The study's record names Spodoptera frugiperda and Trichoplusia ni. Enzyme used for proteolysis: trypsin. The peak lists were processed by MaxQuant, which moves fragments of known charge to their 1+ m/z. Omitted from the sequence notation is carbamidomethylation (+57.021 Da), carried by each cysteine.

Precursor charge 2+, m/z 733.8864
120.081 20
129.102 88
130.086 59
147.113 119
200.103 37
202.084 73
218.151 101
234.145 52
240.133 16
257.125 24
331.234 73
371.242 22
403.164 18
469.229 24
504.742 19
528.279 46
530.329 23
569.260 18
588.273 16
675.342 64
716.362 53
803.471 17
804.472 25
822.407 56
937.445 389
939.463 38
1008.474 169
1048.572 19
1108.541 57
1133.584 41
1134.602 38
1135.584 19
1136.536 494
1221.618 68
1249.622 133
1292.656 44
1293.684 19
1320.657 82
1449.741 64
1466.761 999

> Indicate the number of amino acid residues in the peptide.
12 residues in total.

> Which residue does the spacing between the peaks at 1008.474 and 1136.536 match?
For a gap of 128.062, the match is glutamine (Q), with residue mass 128.059.

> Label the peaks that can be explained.
147.113	y1
218.151	y2
331.234	y3
530.329	y5
528.279	b4
675.342	b5
822.407	b6
937.445	b7
469.229	b7(2+)
1008.474	b8
504.742	b8(2+)
1136.536	b9
1249.622	b10
1320.657	b11
129.102	y1-18
130.086	y1-17
1292.656	y11-18
371.242	a3
1108.541	a9
1221.618	a10
1466.761	precursor
200.103	int AQ
120.081	Imm-F

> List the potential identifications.
RLEEFFDAQLAK (99%)

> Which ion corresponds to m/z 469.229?
m/z 469.229 is due to b7(2+), that is, the first 7 residues (RLEEFFD), charge 2+.

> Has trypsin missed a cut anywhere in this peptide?
1 found, after R1.

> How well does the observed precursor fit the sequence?
Calculated m/z 733.8855 implies an error of +1.2 ppm.

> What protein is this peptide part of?
E3 ubiquitin-protein ligase TRIM33 (LOC113500246, A0A7E5W7Z8, Trichoplusia ni), residues 980 to 991.